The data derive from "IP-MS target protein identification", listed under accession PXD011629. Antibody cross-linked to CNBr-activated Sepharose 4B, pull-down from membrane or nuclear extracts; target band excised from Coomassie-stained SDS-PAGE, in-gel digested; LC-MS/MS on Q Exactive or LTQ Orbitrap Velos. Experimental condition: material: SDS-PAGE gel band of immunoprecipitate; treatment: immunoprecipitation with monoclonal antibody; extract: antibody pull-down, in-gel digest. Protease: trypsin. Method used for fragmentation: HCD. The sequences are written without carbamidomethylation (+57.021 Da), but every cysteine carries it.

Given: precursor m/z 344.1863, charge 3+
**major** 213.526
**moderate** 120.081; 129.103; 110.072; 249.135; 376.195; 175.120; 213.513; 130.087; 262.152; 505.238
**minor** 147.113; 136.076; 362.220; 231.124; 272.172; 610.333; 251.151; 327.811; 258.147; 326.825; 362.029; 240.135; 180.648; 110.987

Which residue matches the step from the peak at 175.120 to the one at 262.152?
A difference of 87.032 is observed; it matches serine (S), residue mass 87.032.

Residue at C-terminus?
R, that is, arginine.

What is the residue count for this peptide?
8 residues in total.

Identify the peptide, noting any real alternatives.
  KHLFENSR, secure, 99%

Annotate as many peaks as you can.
{"imm(F)": 120.081, "imm(H)": 110.072, "b2-NH3": 249.135, "y3": 376.195, "y1": 175.120, "y2": 262.152, "y4": 505.238, "b3-NH3": 362.220, "int(HL)": 251.151}